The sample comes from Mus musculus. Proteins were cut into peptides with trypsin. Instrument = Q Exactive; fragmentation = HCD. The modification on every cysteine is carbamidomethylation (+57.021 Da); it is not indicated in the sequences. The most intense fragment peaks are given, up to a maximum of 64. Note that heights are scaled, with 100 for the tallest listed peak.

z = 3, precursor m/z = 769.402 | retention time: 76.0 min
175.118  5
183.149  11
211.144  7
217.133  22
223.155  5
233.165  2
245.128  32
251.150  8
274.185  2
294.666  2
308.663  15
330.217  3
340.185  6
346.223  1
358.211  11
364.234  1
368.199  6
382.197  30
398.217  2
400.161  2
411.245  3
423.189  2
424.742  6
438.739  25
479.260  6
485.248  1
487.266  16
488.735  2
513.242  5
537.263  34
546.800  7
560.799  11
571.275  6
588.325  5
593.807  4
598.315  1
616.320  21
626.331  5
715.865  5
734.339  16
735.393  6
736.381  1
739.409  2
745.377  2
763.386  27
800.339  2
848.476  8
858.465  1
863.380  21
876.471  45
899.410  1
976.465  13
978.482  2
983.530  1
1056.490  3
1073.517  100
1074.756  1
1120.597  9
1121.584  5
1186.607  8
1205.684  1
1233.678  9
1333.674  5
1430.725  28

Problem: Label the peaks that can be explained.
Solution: 175.118 (y1), 183.149 (internal IP-CO), 211.144 (internal IP), 217.133 (internal PF-CO), 223.155 (a2), 245.128 (internal PF), 251.150 (b2), 274.185 (y2), 308.663 (b5++), 340.185 (internal PLE), 346.223 (b3-H2O), 358.211 (internal FIP), 364.234 (b3), 382.197 (b6++), 398.217 (internal HFI), 400.161 (internal DHF), 411.245 (y3), 423.189 (y6-H2O++), 438.739 (b7++), 479.260 (b4), 487.266 (b8++), 488.735 (y7++), 513.242 (internal IDHF), 537.263 (y8++), 560.799 (b9++), 571.275 (y4), 588.325 (a5), 593.807 (y9++), 598.315 (b5-H2O), 616.320 (b5), 715.865 (y11++), 734.339 (y5), 735.393 (a6), 745.377 (b6-H2O), 763.386 (b6), 800.339 (internal PLEYCH), 848.476 (a7), 858.465 (b7-H2O), 863.380 (y6), 876.471 (b7), 976.465 (y7), 1056.490 (y8-NH3), 1073.517 (y8), 1120.597 (b9), 1186.607 (y9), 1205.684 (a10), 1233.678 (b10), 1333.674 (y10), 1430.725 (y11)

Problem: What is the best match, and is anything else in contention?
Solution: HLIDHFIPFLPLEYCHVR
Match confidence: 99%

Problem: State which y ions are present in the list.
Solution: y1, y2, y3, y4, y5, y6, y7, y8, y9, y10 and y11.

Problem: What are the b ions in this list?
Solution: b2, b3, b4, b5, b6, b7, b8, b9 and b10.

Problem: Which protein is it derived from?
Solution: Torsin-3A (Tor3a, Q9ER38), residues 315 to 332.